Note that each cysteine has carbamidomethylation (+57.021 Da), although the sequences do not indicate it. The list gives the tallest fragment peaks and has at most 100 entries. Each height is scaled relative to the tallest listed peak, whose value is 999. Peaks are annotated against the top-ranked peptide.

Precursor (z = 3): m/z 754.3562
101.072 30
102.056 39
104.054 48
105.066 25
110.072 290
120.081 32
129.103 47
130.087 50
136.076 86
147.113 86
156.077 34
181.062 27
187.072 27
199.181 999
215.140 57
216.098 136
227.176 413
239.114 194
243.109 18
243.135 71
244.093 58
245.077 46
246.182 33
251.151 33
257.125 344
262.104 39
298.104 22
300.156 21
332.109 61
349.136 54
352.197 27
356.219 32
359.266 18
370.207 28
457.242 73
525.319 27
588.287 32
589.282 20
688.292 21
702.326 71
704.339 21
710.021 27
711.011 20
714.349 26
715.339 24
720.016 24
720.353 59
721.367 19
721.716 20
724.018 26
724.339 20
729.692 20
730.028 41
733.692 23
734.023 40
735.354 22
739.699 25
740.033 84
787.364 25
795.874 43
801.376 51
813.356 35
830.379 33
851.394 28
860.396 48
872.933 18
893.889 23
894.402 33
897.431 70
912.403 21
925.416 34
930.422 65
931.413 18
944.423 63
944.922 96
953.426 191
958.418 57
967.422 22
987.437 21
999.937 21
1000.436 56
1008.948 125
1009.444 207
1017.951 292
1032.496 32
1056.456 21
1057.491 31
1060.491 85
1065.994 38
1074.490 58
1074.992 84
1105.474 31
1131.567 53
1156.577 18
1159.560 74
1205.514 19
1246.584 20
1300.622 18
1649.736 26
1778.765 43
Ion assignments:
  257.125 y2+ +HT
  370.207 y3+ +I
  457.242 y4+ +S
  588.287 y5+ +M
  702.326 y6+ +N
  830.379 y7+ +Q
  1105.474 y10+ +SGM
  795.874 y14++
  860.396 y15++ +E
  953.426 y17++ +GE
  1017.951 y18++ +E
  1074.490 y19++ +L
  227.176 b2+ +LL
  356.219 b3+ +E
  1156.577 b10+
  102.056 y1-H2O+
  239.114 y2-H2O+
  352.197 y3-H2O+
  813.356 y7-NH3+
  1000.436 y9-H2O+
  787.364 y14-NH3++
  851.394 y15-H2O++
  944.423 y17-H2O++
  944.922 y17-NH3++
  1008.948 y18-H2O++
  1009.444 y18-NH3++
  897.431 b8-NH3+
  894.402 b16-NH3++
  199.181 a2+
  187.072 int EG
  215.140 int LE-CO
  243.109 int QN
  243.135 int LE
  251.151 int IH
  300.156 int LEG
  101.072 Q immonium
  104.054 M immonium
  110.072 H immonium
  1074.992 y19++ isotope
Match: LLEGEESRLESGMQNMSIHT - 0.99
Modified residues: none | Theoretical neutral mass: 2260.0464 Da | Precursor error: +0.2 ppm | Protein match: Keratin, type II cytoskeletal 8 (KRT8, P05787) | Species: Homo sapiens | Residues whose order the peaks leave open: G4-E5, S7-E10, S11-M13, H19-T20

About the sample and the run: Material from Homo sapiens was analysed. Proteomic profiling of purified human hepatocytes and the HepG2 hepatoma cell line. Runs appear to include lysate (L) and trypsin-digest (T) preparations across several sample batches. Experimental condition: method: Q Exactive, LC-MS/MS. Fragmentation: HCD.